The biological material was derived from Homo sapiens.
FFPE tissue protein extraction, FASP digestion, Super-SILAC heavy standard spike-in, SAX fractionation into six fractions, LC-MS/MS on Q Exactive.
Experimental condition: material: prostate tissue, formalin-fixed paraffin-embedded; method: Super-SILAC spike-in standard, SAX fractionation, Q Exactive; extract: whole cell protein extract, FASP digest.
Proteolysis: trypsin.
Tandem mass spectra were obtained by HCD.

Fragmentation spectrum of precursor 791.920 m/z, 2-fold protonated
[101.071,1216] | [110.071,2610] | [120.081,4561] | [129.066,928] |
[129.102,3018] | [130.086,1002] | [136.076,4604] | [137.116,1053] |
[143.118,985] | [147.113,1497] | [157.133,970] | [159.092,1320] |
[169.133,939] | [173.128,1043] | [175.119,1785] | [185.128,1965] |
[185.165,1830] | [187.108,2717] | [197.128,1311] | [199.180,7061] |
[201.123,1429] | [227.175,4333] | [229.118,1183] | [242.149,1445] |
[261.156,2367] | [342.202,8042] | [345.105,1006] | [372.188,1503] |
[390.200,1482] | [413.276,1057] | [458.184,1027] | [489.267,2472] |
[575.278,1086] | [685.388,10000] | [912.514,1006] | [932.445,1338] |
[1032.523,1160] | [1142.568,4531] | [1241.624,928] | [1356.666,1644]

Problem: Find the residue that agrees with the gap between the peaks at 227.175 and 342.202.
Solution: That is a gap of 115.027, so it matches aspartate (D) (residue mass 115.027).

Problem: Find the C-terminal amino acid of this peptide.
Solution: Lysine, written K.

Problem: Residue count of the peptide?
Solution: Residues: 14.

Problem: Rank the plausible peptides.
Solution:
1) ILDVN(deam)DNIPVVENK | high, 95%

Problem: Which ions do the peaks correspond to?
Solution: 147.113 y1 | 261.156 y2 | 390.200 y3 | 489.267 y4 | 685.388 y6 | 912.514 y8 | 1142.568 y10 | 1356.666 y12 | 227.175 b2 | 342.202 b3 | 129.102 y1-H2O | 130.086 y1-NH3 | 372.188 y3-H2O | 199.180 a2 | 169.133 int PV-CO | 197.128 int PV | 201.123 int LD-CO | 229.118 int LD | 345.105 int N(deam)DN

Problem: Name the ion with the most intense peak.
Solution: The peak at m/z 685.388 is assigned to y6, which represents the last 6 residues (PVVENK), charge 1+.